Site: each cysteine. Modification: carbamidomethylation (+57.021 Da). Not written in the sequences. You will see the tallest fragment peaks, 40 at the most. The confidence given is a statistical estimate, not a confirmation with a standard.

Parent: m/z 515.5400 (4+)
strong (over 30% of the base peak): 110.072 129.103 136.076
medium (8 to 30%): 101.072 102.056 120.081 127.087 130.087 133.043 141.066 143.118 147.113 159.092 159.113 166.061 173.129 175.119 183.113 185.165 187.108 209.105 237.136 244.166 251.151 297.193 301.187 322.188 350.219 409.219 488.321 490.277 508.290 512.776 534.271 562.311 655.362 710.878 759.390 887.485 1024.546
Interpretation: VLHASLQSVVHKEESLGPK isolated at M+1 [90%]
Mods: none; Calculated monoisotopic mass: 2057.1269 Da; Intensity explained: 70%; Cleavages seen: 10 of 18; Protein: Exosome complex component RRP42 (EXOSC7, Q15024); Location: 265-283; Taxon: Homo sapiens; Order not shown by the fragments: V1-H3, A4-S5, L6-Q7, S8-V9, E13-L16
Fragment annotation: 147.11 [y1], 244.17 [y2], 301.19 [y3], 759.39 [y7], 887.49 [y8], 1024.55 [y9], 512.78 [y9 2+], 562.31 [y10 2+], 655.36 [y12 2+], 350.22 [b3], 508.29 [b5], 129.10 [y1-H2O], 130.09 [y1-NH3], 710.88 [y13-NH3 2+], 490.28 [b5-H2O], 185.17 [a2], 159.11 [int SV-CO], 187.11 [int SV], 209.11 [int HA], 237.14 [int VH], 251.15 [int LH], 322.19 [int LHA], 409.22 [int LHAS], 101.07 [immonium Q], 102.06 [immonium E], 110.07 [immonium H]

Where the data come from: In terms of species, the sample is from Homo sapiens. Sample details: material: peripheral blood mononuclear cells; treatment: inflammatory stimulation; extract: nuclear proteins; method: Q Exactive LC-MS/MS. Enzyme used for proteolysis: trypsin. Note that fragmentation was by HCD.